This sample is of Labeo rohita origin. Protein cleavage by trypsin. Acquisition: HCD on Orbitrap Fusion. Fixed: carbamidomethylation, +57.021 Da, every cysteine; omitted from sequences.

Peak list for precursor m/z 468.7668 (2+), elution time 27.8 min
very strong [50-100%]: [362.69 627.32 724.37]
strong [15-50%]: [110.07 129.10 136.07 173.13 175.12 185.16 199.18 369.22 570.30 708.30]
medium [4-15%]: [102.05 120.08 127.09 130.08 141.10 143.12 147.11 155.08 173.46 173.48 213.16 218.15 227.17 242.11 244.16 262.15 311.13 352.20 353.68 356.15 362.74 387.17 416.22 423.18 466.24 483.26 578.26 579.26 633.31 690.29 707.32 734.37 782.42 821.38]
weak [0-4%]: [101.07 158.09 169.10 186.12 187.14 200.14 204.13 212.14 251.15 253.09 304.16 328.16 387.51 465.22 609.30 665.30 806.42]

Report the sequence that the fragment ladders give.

Converting the precursor at m/z 468.7668 (2+) to neutral mass gives 935.519 Da.

The y ions, taken from the C-terminus, build up from water plus a proton (19.018):
y1 175.12: +156.10 = R
y3 369.22: +194.10 = maybe G + H, or P + P; order not shown
y4 483.26: +114.04 = N
y5 570.30: +87.04 = S
y6 627.32: +57.02 = G
y7 724.37: +97.05 = P
Remaining mass between the last y ion and MH+: 212.16 = maybe L/I + V; order not shown

What the steps support is (212.16 Da)PGSN(194.10 Da)R; they leave the rest open.

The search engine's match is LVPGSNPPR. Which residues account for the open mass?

LV weighs 212.152, for the gap of 212.16.
PP weighs 194.106, for the gap of 194.10.
The whole peptide comes to 935.519 Da, against 935.519 measured.

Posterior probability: 99%
Matched peaks: 127.09 -> internal PG-CO, 155.08 -> internal PG, 158.09 -> y1-NH3, 175.12 -> y1, 185.16 -> a2, 213.16 -> b2, 242.11 -> internal PGS, 352.20 -> y3-NH3, 353.68 -> y7-H2O++, 356.15 -> internal PGSN, 362.69 -> y7++, 369.22 -> y3, 466.24 -> y4-NH3, 483.26 -> y4, 570.30 -> y5, 609.30 -> y6-H2O, 627.32 -> y6, 724.37 -> y7